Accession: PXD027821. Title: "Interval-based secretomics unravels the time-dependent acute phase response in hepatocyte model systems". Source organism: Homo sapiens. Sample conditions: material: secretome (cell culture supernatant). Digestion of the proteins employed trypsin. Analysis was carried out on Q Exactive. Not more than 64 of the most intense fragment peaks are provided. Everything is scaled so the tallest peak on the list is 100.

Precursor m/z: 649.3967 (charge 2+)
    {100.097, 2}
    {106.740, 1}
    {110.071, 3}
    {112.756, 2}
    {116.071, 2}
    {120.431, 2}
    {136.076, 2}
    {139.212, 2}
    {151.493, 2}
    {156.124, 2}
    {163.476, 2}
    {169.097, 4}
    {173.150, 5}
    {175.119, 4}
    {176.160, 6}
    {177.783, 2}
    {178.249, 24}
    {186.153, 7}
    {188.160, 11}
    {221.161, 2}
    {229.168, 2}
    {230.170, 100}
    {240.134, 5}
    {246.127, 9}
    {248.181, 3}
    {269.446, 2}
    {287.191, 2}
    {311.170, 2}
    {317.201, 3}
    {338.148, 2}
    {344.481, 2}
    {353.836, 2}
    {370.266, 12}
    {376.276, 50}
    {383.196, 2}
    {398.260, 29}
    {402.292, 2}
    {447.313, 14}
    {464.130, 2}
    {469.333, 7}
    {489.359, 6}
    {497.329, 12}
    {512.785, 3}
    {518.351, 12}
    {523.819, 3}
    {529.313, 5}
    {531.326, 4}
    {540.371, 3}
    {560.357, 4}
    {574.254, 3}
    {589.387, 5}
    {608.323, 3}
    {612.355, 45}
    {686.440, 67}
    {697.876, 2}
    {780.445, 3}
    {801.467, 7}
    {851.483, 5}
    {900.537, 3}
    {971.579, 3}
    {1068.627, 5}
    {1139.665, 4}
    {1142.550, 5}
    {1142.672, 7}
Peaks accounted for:
y1 +K(tmt)	376.276
y2 +A	447.313
y3 +A	518.351
y4 +A	589.387
y5 +P	686.440
y6 +D	801.467
y7 +V	900.537
y8 +A	971.579
b2 +(tmt)-PA	398.260
b3 +V	497.329
b4 +D	612.355
b6 +PA	780.445
b7 +A	851.483
a2	370.266
a3	469.333
internal-PA	169.097
internal-PAA	240.134
internal-PAAA	311.170
internal-AVDP	383.196
cleaved tag	230.170
Peptide call: (tmt)-PAVDPAAAK(tmt) [almost certain]
Modified residues: a TMT 6/10/11-plex tag on the N-terminus and a TMT 6/10/11-plex tag on K9
Chemical formula: C53[13C]8H102N12[15N]2O16
Monoisotopic mass: 1296.7807 Da
Mass error: -1.5 ppm
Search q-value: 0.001
Protein's organism: Homo sapiens
Order not fixed by the main ion series: none